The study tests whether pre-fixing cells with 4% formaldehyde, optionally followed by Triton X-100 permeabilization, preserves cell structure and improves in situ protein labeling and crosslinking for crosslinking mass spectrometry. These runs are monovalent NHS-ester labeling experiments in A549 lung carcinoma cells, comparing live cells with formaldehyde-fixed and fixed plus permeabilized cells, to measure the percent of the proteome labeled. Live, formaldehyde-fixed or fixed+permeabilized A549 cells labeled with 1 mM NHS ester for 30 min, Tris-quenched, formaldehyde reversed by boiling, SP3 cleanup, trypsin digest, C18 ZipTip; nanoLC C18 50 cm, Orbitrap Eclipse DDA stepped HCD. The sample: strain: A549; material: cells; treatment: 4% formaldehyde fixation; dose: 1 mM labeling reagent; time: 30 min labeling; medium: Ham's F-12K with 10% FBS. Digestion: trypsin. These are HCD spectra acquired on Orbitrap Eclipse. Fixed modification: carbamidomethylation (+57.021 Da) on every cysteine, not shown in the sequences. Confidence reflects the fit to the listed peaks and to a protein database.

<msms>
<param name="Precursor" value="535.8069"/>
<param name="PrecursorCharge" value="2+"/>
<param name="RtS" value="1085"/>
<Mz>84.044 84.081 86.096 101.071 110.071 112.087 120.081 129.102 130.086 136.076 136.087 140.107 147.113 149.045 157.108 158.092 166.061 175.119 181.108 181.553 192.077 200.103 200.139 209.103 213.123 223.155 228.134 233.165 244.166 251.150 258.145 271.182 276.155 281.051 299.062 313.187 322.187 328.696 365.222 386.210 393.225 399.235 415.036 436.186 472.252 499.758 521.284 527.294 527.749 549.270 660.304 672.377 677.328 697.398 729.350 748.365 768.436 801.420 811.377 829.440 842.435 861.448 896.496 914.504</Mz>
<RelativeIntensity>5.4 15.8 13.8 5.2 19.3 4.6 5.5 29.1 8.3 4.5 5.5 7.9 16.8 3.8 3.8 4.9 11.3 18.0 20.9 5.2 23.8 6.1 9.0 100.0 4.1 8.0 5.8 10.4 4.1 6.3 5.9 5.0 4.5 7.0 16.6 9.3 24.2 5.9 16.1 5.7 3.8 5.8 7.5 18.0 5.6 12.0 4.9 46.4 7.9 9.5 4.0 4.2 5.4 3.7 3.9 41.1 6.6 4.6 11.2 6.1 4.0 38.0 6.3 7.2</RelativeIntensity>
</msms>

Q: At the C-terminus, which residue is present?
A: Arginine (R).

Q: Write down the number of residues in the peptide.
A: Residue count: 9.

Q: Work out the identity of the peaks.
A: y1 = 175.119, y6 = 672.377, y7 = 801.420, y8 = 914.504, b3 = 399.235, b4 = 527.294, b6 = 697.398, b7 = 768.436, b8 = 896.496, y1-H2O = 157.108, y1-NH3 = 158.092, Imm-E-H2O = 84.044, Imm-L/I = 86.096, Imm-Q = 101.071, Imm-R-NH3 = 112.087

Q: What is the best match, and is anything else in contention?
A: RLEQLGAQR
Probability: 99%
Looks chimeric with: AHIAQLCEK, 2+, precursor 535.28. Ions: y1 = 147.113, b2 = 209.103, y2 = 276.155, b3 = 322.187, b4 = 393.225, y3 = 436.186, b5 = 521.284, y4 = 549.270, y5 = 677.328, y6 = 748.365, y7 = 861.448